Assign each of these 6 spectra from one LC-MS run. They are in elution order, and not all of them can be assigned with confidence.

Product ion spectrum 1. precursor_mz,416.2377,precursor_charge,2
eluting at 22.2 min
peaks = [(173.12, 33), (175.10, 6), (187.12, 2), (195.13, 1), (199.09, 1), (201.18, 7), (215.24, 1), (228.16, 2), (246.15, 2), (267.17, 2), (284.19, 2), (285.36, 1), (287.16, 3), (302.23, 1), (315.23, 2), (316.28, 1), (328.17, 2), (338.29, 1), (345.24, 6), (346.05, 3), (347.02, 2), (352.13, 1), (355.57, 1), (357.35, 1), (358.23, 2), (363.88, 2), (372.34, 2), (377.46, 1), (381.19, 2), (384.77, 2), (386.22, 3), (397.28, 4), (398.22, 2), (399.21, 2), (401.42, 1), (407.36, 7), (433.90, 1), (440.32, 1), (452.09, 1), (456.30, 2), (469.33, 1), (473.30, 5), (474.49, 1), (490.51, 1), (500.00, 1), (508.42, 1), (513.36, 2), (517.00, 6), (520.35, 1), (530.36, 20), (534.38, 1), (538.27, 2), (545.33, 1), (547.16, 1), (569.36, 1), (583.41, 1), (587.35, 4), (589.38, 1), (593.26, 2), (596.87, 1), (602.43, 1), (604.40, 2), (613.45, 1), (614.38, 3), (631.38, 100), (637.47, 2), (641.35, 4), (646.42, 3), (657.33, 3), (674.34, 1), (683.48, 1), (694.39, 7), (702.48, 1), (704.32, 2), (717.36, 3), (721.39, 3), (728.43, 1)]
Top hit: SITGQVAR
Certainty: very high, 98%
Close rivals: none
Formula: C34H62N12O12
Assigned peaks:
y1	175.10
y2	246.15
y3	345.24
y4	473.30
y5	530.36
y6	631.38
b2	201.18
b7	657.33
y5-NH3	513.36
y6-NH3	614.38
a2	173.12
parent-H2O++	407.36
y4 isotope	474.49

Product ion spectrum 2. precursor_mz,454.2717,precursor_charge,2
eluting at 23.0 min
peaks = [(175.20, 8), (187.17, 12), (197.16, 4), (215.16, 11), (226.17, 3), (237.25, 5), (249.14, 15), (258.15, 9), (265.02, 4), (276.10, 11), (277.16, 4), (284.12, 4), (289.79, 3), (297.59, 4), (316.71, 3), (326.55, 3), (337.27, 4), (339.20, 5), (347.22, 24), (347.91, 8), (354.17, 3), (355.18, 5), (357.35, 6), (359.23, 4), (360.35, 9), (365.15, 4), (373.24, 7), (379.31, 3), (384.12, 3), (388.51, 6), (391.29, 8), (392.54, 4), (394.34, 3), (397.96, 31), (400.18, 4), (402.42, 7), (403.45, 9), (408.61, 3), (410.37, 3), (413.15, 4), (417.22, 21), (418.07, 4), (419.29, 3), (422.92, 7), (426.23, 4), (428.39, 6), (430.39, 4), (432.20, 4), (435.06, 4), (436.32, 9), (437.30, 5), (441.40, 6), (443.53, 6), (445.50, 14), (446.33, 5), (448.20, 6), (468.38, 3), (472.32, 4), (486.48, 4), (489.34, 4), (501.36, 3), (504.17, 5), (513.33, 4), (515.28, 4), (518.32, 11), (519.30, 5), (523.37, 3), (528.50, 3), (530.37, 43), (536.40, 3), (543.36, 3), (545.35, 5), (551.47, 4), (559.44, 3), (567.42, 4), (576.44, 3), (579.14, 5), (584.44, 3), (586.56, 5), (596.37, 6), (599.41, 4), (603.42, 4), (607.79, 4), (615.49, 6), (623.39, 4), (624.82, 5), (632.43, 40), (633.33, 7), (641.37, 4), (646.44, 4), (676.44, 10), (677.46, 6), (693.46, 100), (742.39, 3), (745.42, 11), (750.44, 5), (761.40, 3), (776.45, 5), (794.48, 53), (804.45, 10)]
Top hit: no reliable match

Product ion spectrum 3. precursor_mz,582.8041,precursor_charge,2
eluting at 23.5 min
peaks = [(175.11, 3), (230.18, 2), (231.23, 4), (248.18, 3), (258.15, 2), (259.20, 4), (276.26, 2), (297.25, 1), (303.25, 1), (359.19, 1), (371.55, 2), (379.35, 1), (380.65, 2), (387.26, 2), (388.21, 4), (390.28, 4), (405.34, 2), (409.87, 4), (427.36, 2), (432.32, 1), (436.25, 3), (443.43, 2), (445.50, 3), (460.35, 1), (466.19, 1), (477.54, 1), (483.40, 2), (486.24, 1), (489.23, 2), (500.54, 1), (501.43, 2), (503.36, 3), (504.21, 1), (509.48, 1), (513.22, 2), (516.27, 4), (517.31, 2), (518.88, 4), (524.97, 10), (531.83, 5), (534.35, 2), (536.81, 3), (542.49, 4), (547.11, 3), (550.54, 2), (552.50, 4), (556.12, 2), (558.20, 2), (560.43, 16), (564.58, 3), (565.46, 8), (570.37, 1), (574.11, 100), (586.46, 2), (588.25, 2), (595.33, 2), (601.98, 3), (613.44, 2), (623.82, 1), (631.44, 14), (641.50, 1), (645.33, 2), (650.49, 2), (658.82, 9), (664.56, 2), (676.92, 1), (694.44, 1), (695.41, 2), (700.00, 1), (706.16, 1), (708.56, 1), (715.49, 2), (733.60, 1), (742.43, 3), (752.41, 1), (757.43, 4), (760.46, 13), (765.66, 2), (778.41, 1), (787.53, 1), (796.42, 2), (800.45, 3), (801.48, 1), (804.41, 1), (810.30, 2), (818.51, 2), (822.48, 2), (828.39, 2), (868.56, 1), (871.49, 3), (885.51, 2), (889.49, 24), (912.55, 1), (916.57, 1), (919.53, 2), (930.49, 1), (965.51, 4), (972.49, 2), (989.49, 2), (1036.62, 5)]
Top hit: QFEEAGLSKR
Certainty: very high, 99%
Close rivals: none
Formula: C50H81N15O17
Assigned peaks:
y1	175.11
y3	390.28
y4	503.36
y5	560.43
y6	631.44
y7	760.46
y8	889.49
y9	1036.62
y9++	518.88
y7-H2O	742.43
y8-H2O	871.49
b2-NH3	259.20
b3-NH3	388.21
b4-H2O	516.27
b6-NH3	645.33
b7-H2O	757.43
a2	248.18
parent-H2O++	574.11

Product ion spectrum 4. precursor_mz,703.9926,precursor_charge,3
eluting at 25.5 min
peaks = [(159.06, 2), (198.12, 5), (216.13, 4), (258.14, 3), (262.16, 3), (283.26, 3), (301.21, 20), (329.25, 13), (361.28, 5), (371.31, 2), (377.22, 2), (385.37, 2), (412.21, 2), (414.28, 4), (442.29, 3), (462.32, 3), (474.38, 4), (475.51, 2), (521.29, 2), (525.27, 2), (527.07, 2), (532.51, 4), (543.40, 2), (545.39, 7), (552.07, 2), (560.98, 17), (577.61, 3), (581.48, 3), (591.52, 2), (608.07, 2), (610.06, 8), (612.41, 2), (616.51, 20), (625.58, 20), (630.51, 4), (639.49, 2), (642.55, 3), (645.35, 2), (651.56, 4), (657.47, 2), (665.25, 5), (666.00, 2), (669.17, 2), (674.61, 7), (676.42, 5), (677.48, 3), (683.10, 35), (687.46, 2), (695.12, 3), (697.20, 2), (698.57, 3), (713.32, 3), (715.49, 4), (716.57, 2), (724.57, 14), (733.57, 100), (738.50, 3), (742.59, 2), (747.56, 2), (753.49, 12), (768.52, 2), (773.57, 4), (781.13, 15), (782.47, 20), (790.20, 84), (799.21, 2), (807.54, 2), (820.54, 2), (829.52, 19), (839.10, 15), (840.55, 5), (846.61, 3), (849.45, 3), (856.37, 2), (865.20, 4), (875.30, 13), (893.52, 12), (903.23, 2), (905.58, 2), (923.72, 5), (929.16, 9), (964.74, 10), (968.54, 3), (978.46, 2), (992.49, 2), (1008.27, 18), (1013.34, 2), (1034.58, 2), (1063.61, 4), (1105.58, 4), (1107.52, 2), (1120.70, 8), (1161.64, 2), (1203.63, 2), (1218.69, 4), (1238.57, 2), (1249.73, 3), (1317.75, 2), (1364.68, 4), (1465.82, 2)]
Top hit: not identified

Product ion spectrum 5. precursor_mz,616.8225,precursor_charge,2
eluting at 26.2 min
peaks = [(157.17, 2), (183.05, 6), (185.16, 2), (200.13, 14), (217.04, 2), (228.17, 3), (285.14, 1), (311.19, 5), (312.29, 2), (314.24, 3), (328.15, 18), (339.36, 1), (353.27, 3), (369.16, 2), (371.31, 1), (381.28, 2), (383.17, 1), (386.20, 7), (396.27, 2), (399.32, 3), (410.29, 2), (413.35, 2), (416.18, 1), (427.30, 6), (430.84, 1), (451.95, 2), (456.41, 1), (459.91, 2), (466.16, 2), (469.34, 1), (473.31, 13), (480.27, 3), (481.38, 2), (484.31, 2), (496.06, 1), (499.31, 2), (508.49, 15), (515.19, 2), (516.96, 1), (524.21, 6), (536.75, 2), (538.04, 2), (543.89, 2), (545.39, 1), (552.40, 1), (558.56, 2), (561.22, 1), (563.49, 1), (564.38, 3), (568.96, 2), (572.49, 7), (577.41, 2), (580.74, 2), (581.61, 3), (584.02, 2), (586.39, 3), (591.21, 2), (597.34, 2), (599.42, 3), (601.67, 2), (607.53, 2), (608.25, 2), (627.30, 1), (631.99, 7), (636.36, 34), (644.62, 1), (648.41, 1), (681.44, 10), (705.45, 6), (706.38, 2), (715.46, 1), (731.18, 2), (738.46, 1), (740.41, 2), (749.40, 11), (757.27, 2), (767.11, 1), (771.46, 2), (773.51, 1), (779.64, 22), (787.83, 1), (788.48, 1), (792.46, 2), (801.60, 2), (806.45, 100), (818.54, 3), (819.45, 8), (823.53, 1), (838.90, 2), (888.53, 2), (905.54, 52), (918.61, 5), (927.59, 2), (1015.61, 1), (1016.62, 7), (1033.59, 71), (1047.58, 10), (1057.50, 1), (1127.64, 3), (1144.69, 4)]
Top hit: no peptide assigned

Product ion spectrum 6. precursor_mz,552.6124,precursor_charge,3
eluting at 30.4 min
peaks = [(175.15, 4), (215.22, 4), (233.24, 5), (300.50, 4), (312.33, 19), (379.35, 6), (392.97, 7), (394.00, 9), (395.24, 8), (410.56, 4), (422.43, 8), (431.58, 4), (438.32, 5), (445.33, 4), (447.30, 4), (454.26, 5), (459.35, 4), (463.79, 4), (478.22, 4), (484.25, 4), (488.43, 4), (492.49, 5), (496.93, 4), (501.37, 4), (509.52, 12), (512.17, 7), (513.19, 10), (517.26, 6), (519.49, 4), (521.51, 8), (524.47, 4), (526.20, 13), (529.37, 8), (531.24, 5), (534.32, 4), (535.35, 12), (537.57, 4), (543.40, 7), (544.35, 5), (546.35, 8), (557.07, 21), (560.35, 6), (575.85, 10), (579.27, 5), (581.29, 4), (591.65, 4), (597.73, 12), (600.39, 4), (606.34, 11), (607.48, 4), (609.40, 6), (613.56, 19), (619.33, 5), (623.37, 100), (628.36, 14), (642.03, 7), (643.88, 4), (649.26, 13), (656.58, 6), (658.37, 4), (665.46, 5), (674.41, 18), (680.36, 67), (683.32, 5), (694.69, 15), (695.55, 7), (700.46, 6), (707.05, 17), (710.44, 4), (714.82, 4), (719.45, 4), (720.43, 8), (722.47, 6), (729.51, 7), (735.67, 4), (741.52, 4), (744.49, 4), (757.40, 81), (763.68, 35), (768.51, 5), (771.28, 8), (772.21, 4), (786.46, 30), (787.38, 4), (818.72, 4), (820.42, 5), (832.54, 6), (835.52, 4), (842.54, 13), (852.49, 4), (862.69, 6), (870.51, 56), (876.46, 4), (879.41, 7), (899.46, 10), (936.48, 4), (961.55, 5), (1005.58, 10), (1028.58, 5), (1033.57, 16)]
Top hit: VRGDTVEIYPMYGR
Certainty: high, 95%
Close rivals: none
Formula: C73H114N20O22S
Assigned peaks:
y1	175.15
y3	395.24
y4	526.20
y5	623.37
y5++	312.33
y6	786.46
y6++	394.00
y7	899.46
y8	1028.58
b5	529.37
b6	628.36
b7	757.40
b8	870.51
b9	1033.57
b9++	517.26
y6 isotope	787.38

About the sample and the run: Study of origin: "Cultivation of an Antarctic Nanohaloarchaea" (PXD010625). The study cultivates the Antarctic nanohaloarchaeon Candidatus Nanohaloarchaeum antarcticus and shows it depends on the haloarchaeal host Halorubrum lacusprofundi. Proteomics of an enrichment co-culture rich in the nanohaloarchaeon assessed its metabolic pathways and the very large SPEARE protein. Protein from one culture was separated by gel electrophoresis into molecular-weight slices, and each slice was analysed. Experimental condition: run type: fraction series; organism: Candidatus Nanohaloarchaeum antarcticus with Halorubrum lacusprofundi (enrichment co-culture); material: cells (whole cell protein extract); extract: SDS-PAGE gel slice, in-gel trypsin digest; fraction: gel slice 95-175 kDa. Protease: trypsin. Spectra were acquired on Orbitrap Fusion Lumos. Fragment masses are of low resolution, good to about 0.5 m/z.